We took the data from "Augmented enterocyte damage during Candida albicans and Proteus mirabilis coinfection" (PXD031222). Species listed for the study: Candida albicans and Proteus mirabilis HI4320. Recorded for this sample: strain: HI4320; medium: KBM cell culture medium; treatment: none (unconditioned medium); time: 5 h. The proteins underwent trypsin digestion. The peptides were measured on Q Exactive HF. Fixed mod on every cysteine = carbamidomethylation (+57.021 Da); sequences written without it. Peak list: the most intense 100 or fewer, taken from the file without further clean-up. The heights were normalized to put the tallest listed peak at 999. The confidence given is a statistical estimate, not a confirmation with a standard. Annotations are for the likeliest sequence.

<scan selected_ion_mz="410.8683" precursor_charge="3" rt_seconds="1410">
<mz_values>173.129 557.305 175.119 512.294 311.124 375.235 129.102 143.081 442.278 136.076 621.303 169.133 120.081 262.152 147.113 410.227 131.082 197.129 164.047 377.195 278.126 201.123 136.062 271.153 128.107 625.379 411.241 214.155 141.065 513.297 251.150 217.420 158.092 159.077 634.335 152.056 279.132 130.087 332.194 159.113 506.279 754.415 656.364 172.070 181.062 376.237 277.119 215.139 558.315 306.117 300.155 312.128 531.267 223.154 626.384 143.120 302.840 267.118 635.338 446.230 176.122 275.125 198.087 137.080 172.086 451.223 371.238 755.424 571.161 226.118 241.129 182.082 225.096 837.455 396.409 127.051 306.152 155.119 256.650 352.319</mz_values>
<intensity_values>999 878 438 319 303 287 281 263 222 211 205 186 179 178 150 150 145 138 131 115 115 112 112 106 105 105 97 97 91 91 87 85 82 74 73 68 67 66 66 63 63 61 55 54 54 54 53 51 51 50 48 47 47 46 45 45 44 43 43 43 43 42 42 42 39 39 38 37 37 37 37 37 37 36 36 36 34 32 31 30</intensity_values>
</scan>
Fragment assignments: 175.119 -> y1; 262.152 -> y2; 375.235 -> y3; 512.294 -> y4; 256.650 -> y4^2; 625.379 -> y5; 754.415 -> y6; 159.077 -> b2; 158.092 -> y1-NH3; 837.455 -> y7-CH4SO; 141.065 -> b2-H2O; 198.087 -> b3-H2O; 131.082 -> a2; 176.122 -> y1+i; 376.237 -> y3+i; 513.297 -> y4+i; 626.384 -> y5+i; 755.424 -> y6+i
Best candidate: GTGNM[Oxidation]ELHLSR (0.99)
Formula: C49H83N17O18S | Theoretical neutral mass: 1229.5823 Da | Precursor error: +0.6 ppm | Explained intensity: 23% | Cleavages seen: 7 of 10 | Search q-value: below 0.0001 | Species: Proteus mirabilis | Neutral mass: 1229.583 Da | Residues the ladder does not order: G1-T2, G3-M5